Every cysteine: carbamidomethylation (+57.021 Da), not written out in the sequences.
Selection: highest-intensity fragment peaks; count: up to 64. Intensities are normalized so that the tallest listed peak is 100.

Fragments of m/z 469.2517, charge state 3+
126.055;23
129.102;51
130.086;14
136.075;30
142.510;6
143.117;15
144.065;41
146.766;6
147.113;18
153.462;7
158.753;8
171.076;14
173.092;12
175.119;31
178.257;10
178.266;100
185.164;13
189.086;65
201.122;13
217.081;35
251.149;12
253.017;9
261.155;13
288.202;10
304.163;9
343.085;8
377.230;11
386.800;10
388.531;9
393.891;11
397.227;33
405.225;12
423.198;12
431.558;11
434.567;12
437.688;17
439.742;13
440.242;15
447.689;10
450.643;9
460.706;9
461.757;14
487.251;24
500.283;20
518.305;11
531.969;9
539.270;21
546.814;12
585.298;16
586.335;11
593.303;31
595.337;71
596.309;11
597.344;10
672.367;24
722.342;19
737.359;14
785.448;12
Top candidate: DTPGLHIGKPENK (prob. 0.99)
Calculated monoisotopic mass: 1404.7361 Da | Error: -2.0 ppm | Explained intensity: 38% | Neutral mass: 1404.733 Da
Labelled peaks: 129.102: y1-H2O | 130.086: y1-NH3 | 147.113: y1 | 189.086: a2 | 217.081: b2 | 261.155: y2 | 397.227: y11+++ | 405.225: internal PGLH | 461.757: y8++ | 487.251: y4 | 518.305: y9++ | 546.814: y10++ | 586.335: y11-H2O++ | 595.337: y11++ | 672.367: y6 | 785.448: y7

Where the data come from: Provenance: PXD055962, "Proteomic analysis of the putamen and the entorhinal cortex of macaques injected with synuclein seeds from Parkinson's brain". Experimental condition: organism: Papio (baboon). Protease for the digest: trypsin. For these measurements the instrument was Orbitrap Fusion Lumos and fragmentation was done by HCD.